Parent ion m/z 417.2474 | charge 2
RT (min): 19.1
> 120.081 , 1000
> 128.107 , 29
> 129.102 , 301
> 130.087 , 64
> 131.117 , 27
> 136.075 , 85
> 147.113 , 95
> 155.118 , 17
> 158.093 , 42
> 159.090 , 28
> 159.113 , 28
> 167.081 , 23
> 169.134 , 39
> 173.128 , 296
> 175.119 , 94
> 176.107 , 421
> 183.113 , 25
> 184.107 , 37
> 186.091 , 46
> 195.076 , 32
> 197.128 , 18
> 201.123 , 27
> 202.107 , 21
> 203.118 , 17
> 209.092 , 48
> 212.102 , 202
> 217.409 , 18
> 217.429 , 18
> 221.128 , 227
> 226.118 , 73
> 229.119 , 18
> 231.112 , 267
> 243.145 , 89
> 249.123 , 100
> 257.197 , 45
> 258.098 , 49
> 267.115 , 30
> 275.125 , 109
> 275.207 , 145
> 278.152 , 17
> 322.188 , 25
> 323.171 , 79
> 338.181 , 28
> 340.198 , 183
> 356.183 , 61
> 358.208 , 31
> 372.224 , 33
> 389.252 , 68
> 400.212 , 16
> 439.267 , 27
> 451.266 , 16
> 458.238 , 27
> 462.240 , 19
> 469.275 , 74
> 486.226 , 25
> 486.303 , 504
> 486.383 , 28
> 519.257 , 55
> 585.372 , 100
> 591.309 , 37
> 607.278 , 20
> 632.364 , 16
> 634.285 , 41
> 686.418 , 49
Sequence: FTVPNKK
Probability: 99%
Alternative assignments: none found
Elemental formula: C39H64N10O10
Monoisotopic mass: 832.4807 Da
Share of listed intensity explained: 69%
Bond coverage: 6 of 6
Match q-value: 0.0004
Residues the ladder does not order: none
Fragment ions:
- immonium F, 120.081
- y1-H2O, 129.102
- y1-NH3, 130.087
- y1, 147.113
- internal VP-CO, 169.134
- internal TV-CO, 173.128
- internal TV-H2O, 183.113
- internal PN-CO, 184.107
- internal VP, 197.128
- internal TV, 201.123
- internal PN, 212.102
- a2, 221.128
- b2-H2O, 231.112
- internal NK, 243.145
- b2, 249.123
- y2-H2O, 257.197
- y2, 275.207
- internal PNK, 340.198
- y3-NH3, 372.224
- y3, 389.252
- internal VPNK, 439.267
- y4-NH3, 469.275
- y4, 486.303
- y5, 585.372
- y6, 686.418

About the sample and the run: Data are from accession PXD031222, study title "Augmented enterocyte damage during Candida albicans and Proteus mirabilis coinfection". Species listed for the study: Candida albicans and Proteus mirabilis HI4320. Sample conditions: strain: HI4320; medium: KBM cell culture medium; treatment: none (unconditioned medium); time: 5 h. Protein digestion was performed with trypsin. The instrument used was Q Exactive HF.